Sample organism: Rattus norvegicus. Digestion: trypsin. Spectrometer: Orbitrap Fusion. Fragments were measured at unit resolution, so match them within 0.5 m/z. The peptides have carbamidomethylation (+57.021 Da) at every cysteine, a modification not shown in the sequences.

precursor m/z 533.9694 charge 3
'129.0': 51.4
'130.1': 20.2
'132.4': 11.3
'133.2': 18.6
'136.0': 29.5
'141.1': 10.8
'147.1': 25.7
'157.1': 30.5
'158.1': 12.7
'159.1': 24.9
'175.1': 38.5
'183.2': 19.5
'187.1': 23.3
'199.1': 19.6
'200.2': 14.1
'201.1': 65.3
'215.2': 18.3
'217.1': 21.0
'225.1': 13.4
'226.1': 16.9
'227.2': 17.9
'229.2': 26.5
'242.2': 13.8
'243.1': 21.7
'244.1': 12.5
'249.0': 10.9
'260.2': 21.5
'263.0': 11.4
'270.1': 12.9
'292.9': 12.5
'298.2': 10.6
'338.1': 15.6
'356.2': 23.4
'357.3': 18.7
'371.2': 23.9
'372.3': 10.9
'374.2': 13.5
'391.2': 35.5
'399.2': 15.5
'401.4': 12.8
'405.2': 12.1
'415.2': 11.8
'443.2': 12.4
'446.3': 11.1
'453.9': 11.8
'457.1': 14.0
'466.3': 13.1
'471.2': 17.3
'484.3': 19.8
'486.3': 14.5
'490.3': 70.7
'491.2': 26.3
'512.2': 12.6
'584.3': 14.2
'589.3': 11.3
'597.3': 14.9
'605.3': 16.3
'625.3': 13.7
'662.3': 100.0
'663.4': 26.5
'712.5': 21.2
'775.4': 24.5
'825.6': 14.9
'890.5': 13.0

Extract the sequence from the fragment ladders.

A precursor at m/z 533.9694 with charge 3+ means a neutral mass of 1598.886 Da.

y series, C-terminal residue first, counted from water plus a proton (19.018):
y1 175.1: +156.1 = R
y3 391.2: +216.1 = perhaps D + T, or E + S (order unknown)
y4 490.3: +99.1 = V
y5 605.3: +115.0 = D
y6 662.3: +57.0 = G
y7 775.4: +113.1 = L/I
y8 890.5: +115.1 = D
The last y ion falls 709.4 short of MH+, which corresponds to an unassigned stretch

The b ions, taken from the N-terminus, build up from a proton (1.007):
b2 242.2: +241.2 = perhaps K/Q + L/I (order unknown)
b3 371.2: +129.0 = E
b4 484.3: +113.1 = L/I
b5 597.3: +113.0 = L/I
b7 825.6: +228.3 = perhaps D + L/I, or E + V, or M + P, or N + N (order unknown)

The complement of y 890.5 lies 113.1 from b 597.3: L/I

Sequence with mass gaps: <241.2>ELLLDLGDV<216.1>R. Each L may be isoleucine.

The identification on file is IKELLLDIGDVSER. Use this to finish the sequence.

IK accounts for the 241.2 gap (calc. 241.179).
SE accounts for the 216.1 gap (calc. 216.075).
The peptide's calculated mass is 1598.888 Da.

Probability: 99%
Interpreted peaks: 157.1 is y1-H2O+; 175.1 is y1+; 242.2 is b2+; 371.2 is b3+; 374.2 is y3-NH3+; 391.2 is y3+; 466.3 is b4-H2O+; 484.3 is b4+; 490.3 is y4+; 491.2 is y4+ 13C; 597.3 is b5+; 605.3 is y5+; 662.3 is y6+; 663.4 is y6+ 13C; 775.4 is y7+; 825.6 is b7+; 890.5 is y8+